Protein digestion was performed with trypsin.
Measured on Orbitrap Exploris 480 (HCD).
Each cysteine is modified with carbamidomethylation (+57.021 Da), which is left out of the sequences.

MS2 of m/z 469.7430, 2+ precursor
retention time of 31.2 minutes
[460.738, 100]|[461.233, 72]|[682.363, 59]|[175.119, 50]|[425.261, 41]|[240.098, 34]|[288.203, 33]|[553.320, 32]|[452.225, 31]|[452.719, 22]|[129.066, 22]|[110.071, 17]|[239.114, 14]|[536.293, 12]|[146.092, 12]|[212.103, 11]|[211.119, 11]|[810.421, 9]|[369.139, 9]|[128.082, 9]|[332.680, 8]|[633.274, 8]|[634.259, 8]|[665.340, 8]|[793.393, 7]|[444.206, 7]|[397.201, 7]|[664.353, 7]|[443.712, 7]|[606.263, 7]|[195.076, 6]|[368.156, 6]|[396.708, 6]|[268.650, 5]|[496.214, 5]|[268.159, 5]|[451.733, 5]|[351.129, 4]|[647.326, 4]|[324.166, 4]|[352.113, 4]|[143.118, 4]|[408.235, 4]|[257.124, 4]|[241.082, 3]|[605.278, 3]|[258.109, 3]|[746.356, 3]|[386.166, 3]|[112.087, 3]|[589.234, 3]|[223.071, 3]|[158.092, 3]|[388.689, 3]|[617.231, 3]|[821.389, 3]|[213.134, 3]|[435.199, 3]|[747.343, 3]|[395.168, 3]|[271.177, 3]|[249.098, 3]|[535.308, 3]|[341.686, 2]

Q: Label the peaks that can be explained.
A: y1 +R (175.119); y2 +L (288.203); y3 +H (425.261); y4 +Q (553.320); y5 +E (682.363); y5²⁺ (341.686); y6 +Q (810.421); b2 +QQ (257.124); b3 +E (386.166); y1-NH3 (158.092); y2-NH3 (271.177); y3-NH3 (408.235); y4-H2O (535.308); y4-NH3 (536.293); y4-NH3²⁺ (268.650); y5-H2O (664.353); y5-NH3 (665.340); y5-H2O²⁺ (332.680); y6-NH3 (793.393); y6-H2O²⁺ (396.708); y6-NH3²⁺ (397.201); b2-H2O (239.114); b2-NH3 (240.098); b3-H2O (368.156); b3-NH3 (369.139); b4-H2O (496.214); b5-H2O (633.274); b5-NH3 (634.259); b6-H2O (746.356); b6-NH3 (747.343); prec-H2O²⁺ (460.738); prec-NH3²⁺ (461.233); internal-QE (258.109); internal-EQH (395.168); imm. H (110.071); imm. R-NH3 (112.087)

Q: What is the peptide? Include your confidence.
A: QQEQHLR (99%)

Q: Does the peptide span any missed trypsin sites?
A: No missed sites.